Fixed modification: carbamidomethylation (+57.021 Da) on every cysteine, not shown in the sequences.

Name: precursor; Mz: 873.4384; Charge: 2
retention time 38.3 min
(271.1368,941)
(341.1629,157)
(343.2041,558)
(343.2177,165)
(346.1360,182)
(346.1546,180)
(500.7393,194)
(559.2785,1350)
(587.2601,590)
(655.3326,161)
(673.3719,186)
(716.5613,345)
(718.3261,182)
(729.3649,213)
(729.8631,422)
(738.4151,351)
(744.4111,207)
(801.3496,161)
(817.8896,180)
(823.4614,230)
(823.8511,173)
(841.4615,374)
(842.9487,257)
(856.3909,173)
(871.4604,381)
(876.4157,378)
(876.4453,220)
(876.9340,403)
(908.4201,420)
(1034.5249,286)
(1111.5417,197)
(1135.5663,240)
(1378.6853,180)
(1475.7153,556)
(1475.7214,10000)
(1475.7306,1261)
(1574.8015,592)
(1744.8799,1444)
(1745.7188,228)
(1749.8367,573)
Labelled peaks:
271.1368,b3
343.2041,y3
559.2785,y5
655.3326,y6-NH3
729.3649,y13-H2O^2
729.8631,y13-NH3^2
871.4604,y8
1034.5249,y9
1135.5663,y10
1378.6853,y12
1475.7306,y13
1574.8015,y14
ID: NGVPGWTYQALSEPAR, 99%
Modifications: none
Mass error: +5.1 ppm
Cleavages seen: 8 of 15
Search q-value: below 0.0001
Source protein: Beta-barrel assembly machine (BAM) protein BamB (bamB, A0A0H3C8T6)
Precursor neutral mass: 1744.862 Da
Cleavage: one end was not made by the enzyme
Order not fixed by the main ion series: N1-G2, G5-W6, Q9-L11, S12-E13, P14-R16

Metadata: The sample originates from Caulobacter vibrioides NA1000. Experimental condition: strain: NA1000; medium: PYE. Digestion protease: trypsin. The mass spectrometer used for acquisition was timsTOF Pro.